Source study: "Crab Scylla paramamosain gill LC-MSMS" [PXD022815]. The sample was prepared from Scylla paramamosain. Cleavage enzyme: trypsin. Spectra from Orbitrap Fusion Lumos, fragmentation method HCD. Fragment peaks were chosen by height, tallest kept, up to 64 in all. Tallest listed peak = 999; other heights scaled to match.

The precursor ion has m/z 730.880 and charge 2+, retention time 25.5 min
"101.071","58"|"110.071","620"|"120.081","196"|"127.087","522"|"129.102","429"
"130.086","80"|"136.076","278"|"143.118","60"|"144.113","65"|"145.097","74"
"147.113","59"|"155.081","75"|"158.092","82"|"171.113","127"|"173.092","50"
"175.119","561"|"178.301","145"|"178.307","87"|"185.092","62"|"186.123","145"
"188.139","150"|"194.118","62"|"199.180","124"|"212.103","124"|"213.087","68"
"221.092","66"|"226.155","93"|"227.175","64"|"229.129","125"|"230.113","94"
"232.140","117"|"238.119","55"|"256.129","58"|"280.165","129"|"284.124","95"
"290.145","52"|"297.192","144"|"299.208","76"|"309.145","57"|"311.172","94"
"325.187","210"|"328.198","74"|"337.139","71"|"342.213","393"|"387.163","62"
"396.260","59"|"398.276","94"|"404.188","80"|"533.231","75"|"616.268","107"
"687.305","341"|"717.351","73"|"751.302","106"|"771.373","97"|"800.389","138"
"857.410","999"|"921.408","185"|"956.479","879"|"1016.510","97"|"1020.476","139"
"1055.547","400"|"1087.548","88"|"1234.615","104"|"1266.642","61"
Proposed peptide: IGK[Carbamyl]VVGIAM[Oxidation]ENDR
Chance of being right: 90%
Other candidates: none
Molecular formula: C60H105N19O21S | Matched intensity: 48% | Measured neutral mass: 1459.745 Da
Peak labels:
"101.071","58" [?]|"110.071","620" [?]|"120.081","196" [?]|"127.087","522" [?]|"129.102","429" [?]
"130.086","80" [?]|"136.076","278" [?]|"143.118","60" [a2]|"144.113","65" [?]|"145.097","74" [?]
"147.113","59" [?]|"155.081","75" [?]|"158.092","82" [y1-NH3]|"171.113","127" [b2]|"173.092","50" [?]
"175.119","561" [y1]|"178.301","145" [?]|"178.307","87" [?]|"185.092","62" [?]|"186.123","145" [?]
"188.139","150" [?]|"194.118","62" [?]|"199.180","124" [?]|"212.103","124" [?]|"213.087","68" [?]
"221.092","66" [?]|"226.155","93" [?]|"227.175","64" [?]|"229.129","125" [?]|"230.113","94" [?]
"232.140","117" [?]|"238.119","55" [?]|"256.129","58" [?]|"280.165","129" [?]|"284.124","95" [?]
"290.145","52" [y2]|"297.192","144" [?]|"299.208","76" [?]|"309.145","57" [?]|"311.172","94" [?]
"325.187","210" [b3-NH3]|"328.198","74" [internal GK[Carbamyl]V]|"337.139","71" [?]|"342.213","393" [b3]|"387.163","62" [y3-NH3]
"396.260","59" [?]|"398.276","94" [?]|"404.188","80" [y3]|"533.231","75" [y4]|"616.268","107" [y5-CH4SO]
"687.305","341" [y6-CH4SO]|"717.351","73" [?]|"751.302","106" [y6]|"771.373","97" [?]|"800.389","138" [y7-CH4SO]
"857.410","999" [y8-CH4SO]|"921.408","185" [y8]|"956.479","879" [y9-CH4SO]|"1016.510","97" [?]|"1020.476","139" [y9]
"1055.547","400" [y10-CH4SO]|"1087.548","88" [?]|"1234.615","104" [?]|"1266.642","61" [?]